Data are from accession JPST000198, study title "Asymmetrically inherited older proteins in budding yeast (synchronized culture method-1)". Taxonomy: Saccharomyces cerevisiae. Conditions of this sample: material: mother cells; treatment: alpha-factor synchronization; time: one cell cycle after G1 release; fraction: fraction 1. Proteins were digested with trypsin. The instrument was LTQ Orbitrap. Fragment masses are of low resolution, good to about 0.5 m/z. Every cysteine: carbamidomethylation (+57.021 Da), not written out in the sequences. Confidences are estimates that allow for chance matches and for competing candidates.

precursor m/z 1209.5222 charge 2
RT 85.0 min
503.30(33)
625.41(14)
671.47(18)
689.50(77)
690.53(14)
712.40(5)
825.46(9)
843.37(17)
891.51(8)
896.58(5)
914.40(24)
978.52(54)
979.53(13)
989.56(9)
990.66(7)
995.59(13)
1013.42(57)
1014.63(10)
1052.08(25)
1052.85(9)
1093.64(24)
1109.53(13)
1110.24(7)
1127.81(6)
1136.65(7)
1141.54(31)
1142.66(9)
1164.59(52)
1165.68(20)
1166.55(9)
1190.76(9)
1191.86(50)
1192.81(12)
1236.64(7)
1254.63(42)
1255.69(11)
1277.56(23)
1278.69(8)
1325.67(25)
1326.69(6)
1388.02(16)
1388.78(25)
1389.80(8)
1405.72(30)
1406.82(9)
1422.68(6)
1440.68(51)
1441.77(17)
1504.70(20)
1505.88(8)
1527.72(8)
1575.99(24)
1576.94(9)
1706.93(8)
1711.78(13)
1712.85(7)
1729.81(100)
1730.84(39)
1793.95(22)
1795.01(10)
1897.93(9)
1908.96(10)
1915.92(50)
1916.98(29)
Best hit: AEDGHDSMAVQIADSSDWPQMK - 99%
Calculated monoisotopic mass: 2417.0264 Da | Mass error: +1.4 ppm | Explained intensity: 88% | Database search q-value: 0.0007 | Neutral mass: 2417.030 Da | Order taken from the database: A1-E2, G4-H5, S16-D17, P19-M21
Interpreted peaks: 503.30 [y4+], 689.50 [y5+], 891.51 [y7+], 978.52 [y8+], 1093.64 [y9+], 1164.59 [y10+], 1277.56 [y11+], 1405.72 [y12+], 1504.70 [y13+], 1575.99 [y14+], 1706.93 [y15+], 1793.95 [y16+], 1908.96 [y17+], 1052.08 [y19++], 1109.53 [y20++], 625.41 [b6+], 712.40 [b7+], 843.37 [b8+], 914.40 [b9+], 1013.42 [b10+], 1141.54 [b11+], 1254.63 [b12+], 1325.67 [b13+], 1440.68 [b14+], 1527.72 [b15+], 1729.81 [b17+], 1915.92 [b18+], 1136.65 [b21++], 671.47 [y5-H2O+], 1388.78 [y12-NH3+], 825.46 [b8-H2O+], 896.58 [b9-H2O+], 995.59 [b10-H2O+], 1236.64 [b12-H2O+], 1422.68 [b14-H2O+], 1711.78 [b17-H2O+], 1897.93 [b18-H2O+], 690.53 [y5+ isotope], 979.53 [y8+ isotope], 1142.66 [b11+ isotope], 1165.68 [y10+ isotope], 1255.69 [b12+ isotope], 1278.69 [y11+ isotope], 1326.69 [b13+ isotope], 1389.80 [y12-NH3+ isotope], 1406.82 [y12+ isotope], 1441.77 [b14+ isotope], 1505.88 [y13+ isotope], 1576.94 [y14+ isotope], 1730.84 [b17+ isotope], 1795.01 [y16+ isotope], 1916.98 [b18+ isotope]